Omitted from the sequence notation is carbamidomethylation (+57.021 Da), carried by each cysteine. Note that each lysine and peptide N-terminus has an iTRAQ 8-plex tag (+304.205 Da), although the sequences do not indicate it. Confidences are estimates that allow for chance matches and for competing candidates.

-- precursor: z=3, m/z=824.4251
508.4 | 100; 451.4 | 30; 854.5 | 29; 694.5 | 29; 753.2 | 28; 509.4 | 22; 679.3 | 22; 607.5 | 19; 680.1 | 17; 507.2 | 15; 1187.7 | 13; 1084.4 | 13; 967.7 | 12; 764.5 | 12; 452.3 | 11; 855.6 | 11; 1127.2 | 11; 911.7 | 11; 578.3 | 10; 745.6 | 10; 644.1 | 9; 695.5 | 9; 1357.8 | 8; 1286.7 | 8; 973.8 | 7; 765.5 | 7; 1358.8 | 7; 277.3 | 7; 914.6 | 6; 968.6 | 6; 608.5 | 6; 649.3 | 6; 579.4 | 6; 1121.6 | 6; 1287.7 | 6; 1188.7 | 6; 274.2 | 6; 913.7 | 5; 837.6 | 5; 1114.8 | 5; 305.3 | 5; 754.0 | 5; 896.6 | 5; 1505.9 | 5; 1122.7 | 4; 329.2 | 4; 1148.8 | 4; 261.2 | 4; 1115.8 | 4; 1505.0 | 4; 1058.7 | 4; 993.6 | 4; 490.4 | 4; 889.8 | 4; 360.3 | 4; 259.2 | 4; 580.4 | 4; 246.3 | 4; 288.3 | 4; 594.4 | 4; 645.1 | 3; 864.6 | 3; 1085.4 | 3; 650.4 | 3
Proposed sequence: FSDQEFEVAFLCSVGK
Conf.: 0.99
Alternative assignments: none found
Modified residues: only the fixed ones
Molecular formula: C98[13C]14H171N25[15N]2O33S
Calculated mass: 2470.2664 Da
Precursor error: -5.2 ppm
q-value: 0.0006
Precursor neutral mass: 2470.253 Da
Assigned peaks: 451.4 y1; 490.4 y2-H2O; 508.4 y2; 509.4 y2+i; 607.5 y3; 608.5 y3+i; 644.1 b8²⁺; 679.3 b9²⁺; 694.5 y4; 695.5 y4+i; 753.2 b10²⁺; 764.5 b4-H2O; 765.5 b4-H2O+i; 837.6 y5-NH3; 854.5 y5; 855.6 y5+i; 911.7 b5; 967.7 y6; 968.6 y6+i; 1114.8 y7; 1115.8 y7+i; 1187.7 b7; 1188.7 b7+i; 1286.7 b8; 1287.7 b8+i; 1357.8 b9; 1358.8 b9+i

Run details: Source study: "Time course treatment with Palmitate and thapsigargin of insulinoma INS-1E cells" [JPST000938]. Taxonomy: Rattus rattus. Experimental condition: material: INS-1E insulinoma cells; strain: INS-1E. Protease: trypsin. Fragment spectra were generated by CID and measured on LTQ Orbitrap Velos. Fragments were measured at unit resolution, so match them within 0.5 m/z.